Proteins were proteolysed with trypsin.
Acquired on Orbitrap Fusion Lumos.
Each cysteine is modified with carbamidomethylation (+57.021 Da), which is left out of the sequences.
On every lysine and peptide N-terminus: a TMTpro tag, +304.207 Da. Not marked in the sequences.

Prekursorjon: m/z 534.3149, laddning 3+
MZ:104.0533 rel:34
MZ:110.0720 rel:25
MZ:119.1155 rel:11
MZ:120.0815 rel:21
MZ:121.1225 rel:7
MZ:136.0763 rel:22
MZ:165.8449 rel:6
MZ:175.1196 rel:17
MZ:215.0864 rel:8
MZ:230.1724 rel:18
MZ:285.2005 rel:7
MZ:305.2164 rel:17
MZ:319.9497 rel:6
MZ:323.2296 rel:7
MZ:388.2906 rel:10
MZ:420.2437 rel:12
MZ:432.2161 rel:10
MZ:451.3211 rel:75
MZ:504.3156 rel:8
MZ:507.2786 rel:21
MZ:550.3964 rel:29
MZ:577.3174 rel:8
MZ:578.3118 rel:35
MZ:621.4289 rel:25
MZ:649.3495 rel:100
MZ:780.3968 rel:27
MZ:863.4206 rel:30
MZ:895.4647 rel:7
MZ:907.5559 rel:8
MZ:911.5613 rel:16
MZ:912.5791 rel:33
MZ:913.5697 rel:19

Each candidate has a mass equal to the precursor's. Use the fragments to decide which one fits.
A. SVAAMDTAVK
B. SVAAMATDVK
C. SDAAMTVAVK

Result: C, SDAAMTVAVK. Matched b and y fragment ions: 3 for A, 2 for B and 7 for C.

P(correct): 99%
Fragment annotation: b4 at 649.35 | y1 at 451.32 | b3 at 578.31 | imm(M) at 104.05 | b6-18 at 863.42 | y2 at 550.40 | b5 at 780.40 | y3 at 621.43 | b2 at 507.28 | whole tag at 305.22